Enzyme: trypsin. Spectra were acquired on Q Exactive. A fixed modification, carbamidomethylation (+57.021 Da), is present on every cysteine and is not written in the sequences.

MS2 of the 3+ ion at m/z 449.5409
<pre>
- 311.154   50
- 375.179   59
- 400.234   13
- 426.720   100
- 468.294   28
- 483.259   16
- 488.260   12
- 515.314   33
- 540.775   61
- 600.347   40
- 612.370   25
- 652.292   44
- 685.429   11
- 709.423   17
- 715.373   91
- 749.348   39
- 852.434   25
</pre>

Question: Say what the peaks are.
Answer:
- 400.23: y3
- 600.35: y5
- 715.37: y6
- 852.43: y7
- 426.72: y7++
- 483.26: y8++
- 540.78: y9++

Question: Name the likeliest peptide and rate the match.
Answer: S(ph)VDIHDSIQPR
Confidence: 99%

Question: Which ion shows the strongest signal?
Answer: Peak m/z 426.720 -> y7++: the last 7 residues (HDSIQPR), charge 2+.

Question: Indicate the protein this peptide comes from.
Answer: Brefeldin A-inhibited guanine nucleotide-exchange protein 1 (ARFGEF1, Q9Y6D6), residues 1569 to 1579.

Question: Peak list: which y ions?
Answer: y3, y5, y6, y7, y8 and y9.